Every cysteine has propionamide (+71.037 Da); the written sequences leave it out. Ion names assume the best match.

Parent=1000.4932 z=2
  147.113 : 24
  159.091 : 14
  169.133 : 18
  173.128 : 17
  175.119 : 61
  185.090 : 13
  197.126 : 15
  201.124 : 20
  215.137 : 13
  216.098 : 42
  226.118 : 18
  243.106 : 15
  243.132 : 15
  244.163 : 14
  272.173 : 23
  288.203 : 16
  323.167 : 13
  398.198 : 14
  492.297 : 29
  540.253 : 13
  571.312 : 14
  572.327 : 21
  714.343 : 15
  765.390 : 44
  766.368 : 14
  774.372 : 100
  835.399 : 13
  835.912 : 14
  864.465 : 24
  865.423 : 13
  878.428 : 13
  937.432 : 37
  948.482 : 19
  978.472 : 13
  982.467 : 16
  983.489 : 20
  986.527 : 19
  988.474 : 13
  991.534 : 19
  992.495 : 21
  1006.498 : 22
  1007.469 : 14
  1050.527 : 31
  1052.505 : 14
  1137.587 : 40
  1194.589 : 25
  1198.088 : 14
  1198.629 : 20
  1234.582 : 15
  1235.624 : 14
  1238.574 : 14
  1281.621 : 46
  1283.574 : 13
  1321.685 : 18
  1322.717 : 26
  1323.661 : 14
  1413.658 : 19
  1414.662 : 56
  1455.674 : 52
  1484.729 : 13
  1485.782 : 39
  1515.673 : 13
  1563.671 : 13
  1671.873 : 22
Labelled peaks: 175.119 y(1) +R | 288.203 y(2) +L | 492.297 y(4) +GF | 765.390 y(7) +SAD | 864.465 y(8) +V | 1050.527 y(9) +W | 1137.587 y(10) +S | 1194.589 y(11) +G | 1281.621 y(12) +S | 1455.674 y(13) +C | 201.124 b(2) +LS | 173.128 a(2) | 159.091 imm. W
Putative IDs:
1) LSGSSLCSGSWVSADGFLR 90%
Modified residues: only the fixed ones
Chemical formula: C86H134N24O29S
Precursor mass error: +12.5 ppm
Bonds covered: 11 of 18
Stretches of unproven order: L1-S2, G3-L6, S13-D15, G16-F17

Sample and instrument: Sampled organism(s): Homo sapiens. Sample details: material: anti-Flag immunoprecipitate from whole-cell lysate; extract: Flag affinity pull-down, SDS-PAGE gel bands. Digest: trypsin. For these measurements the instrument was Q Exactive HF and fragmentation was done by HCD.